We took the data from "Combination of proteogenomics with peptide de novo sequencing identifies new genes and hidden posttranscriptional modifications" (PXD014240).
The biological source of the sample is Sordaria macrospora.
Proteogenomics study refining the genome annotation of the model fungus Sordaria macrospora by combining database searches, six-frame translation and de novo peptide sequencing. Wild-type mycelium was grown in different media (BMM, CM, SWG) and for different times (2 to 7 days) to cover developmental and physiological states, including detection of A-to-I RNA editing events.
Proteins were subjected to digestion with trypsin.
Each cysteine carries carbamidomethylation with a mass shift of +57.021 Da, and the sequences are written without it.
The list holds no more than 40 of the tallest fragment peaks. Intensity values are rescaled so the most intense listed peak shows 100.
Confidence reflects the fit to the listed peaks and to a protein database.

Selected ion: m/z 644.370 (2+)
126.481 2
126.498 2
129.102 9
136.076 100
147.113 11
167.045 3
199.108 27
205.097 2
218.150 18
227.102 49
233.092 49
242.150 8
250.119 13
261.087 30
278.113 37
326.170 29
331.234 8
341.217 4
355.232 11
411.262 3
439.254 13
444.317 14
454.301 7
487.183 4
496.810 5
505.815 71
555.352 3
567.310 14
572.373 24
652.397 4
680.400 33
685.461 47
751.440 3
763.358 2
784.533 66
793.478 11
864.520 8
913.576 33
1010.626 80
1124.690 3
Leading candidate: YNPEVIQLIAK [very strong]
Modifications: none
Chemical formula: C60H98N14O17
Intensity explained: 89%
Backbone bonds with an ion: 9 of 10
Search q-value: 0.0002
Cleavage: one end was not made by the enzyme
Stretches of unproven order: Y1-N2
Annotated peaks:
126.481 2 n/a
126.498 2 n/a
129.102 9 y1-H2O
136.076 100 immonium Y
147.113 11 y1
167.045 3 n/a
199.108 27 internal PE-CO
205.097 2 n/a
218.150 18 y2
227.102 49 internal PE
233.092 49 n/a
242.150 8 internal IQ
250.119 13 a2
261.087 30 b2-NH3
278.113 37 b2
326.170 29 internal PEV
331.234 8 y3
341.217 4 internal VIQ
355.232 11 internal IQL
411.262 3 n/a
439.254 13 internal PEVI
444.317 14 y4
454.301 7 internal VIQL
487.183 4 b4-NH3
496.810 5 y9-H2O++
505.815 71 y9++
555.352 3 y5-NH3
567.310 14 internal PEVIQ
572.373 24 y5
652.397 4 n/a
680.400 33 internal PEVIQL
685.461 47 y6
751.440 3 n/a
763.358 2 n/a
784.533 66 y7
793.478 11 n/a
864.520 8 n/a
913.576 33 y8
1010.626 80 y9
1124.690 3 n/a